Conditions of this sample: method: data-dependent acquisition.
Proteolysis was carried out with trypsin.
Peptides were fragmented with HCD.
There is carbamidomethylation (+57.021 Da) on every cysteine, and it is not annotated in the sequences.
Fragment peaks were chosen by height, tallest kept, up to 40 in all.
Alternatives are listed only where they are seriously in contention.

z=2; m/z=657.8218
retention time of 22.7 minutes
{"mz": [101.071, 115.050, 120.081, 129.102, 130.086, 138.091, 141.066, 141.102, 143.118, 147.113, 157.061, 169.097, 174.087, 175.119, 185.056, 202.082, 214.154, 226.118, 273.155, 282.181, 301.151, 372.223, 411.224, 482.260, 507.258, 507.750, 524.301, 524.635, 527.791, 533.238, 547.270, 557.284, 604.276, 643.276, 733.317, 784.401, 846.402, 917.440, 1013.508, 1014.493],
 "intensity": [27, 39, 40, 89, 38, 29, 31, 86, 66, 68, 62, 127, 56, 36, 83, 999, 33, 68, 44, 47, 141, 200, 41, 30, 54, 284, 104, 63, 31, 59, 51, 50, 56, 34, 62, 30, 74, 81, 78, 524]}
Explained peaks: 129.102: y1-H2O; 130.086: y1-NH3; 141.102: PA-CO internal; 147.113: y1; 169.097: PA internal; 174.087: a2; 185.056: b2-NH3; 202.082: b2; 273.155: a3; 282.181: PAL internal; 301.151: b3; 411.224: PALE internal; 482.260: PALEA internal; 507.750: y9++; 533.238: y4; 557.284: y10++; 604.276: y5; 733.317: y6; 846.402: y7; 917.440: y8; 1014.493: y9
Suggested sequence: SNVPALEACPQ[Deamidated]K
Estimated confidence: 90%
Elemental formula: C55H91N15O20S; Calculated mass: 1313.6286 Da; Error: +0.4 ppm; Explained intensity: 74%; Bond coverage: 8 of 11; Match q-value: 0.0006; Residues the ladder does not order: S1-N2, C9-Q11